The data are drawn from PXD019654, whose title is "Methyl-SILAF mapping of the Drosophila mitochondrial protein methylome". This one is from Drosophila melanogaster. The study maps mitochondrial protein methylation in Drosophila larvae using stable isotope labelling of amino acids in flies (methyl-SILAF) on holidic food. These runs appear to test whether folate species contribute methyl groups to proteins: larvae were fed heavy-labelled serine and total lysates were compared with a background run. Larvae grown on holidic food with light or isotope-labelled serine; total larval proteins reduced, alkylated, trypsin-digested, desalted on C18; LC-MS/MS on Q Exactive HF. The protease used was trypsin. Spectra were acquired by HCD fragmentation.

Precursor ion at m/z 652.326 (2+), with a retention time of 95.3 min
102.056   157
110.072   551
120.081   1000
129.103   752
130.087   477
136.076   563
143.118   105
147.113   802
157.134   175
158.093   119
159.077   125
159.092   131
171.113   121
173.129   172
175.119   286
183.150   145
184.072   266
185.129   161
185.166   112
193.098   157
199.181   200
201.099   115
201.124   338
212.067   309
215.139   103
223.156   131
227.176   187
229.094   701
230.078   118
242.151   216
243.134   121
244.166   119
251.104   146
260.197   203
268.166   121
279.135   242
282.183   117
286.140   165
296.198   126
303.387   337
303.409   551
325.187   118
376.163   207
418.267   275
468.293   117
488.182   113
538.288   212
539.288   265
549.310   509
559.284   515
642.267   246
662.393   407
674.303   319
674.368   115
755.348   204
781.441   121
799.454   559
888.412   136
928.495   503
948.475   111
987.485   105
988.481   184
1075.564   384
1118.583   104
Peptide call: NNFEHIMGTLK - 90%
Formula: C57H90N16O17S
Calculated monoisotopic mass: 1302.6391 Da
Bond coverage: 8 of 10
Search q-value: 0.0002
Neutral mass: 1302.637 Da
Labelled peaks: 147.113 = y1 | 260.197 = y2 | 418.267 = y4 | 549.310 = y5 | 662.393 = y6 | 799.454 = y7 | 928.495 = y8 | 1075.564 = y9 | 538.288 = y9^2 | 229.094 = b2 | 376.163 = b3 | 642.267 = b5 | 755.348 = b6 | 129.103 = y1-H2O | 130.087 = y1-NH3 | 781.441 = y7-H2O | 212.067 = b2-NH3 | 488.182 = b4-NH3 | 201.099 = a2 | 159.077 = internal GT | 215.139 = internal TL | 102.056 = immonium E | 110.072 = immonium H | 120.081 = immonium F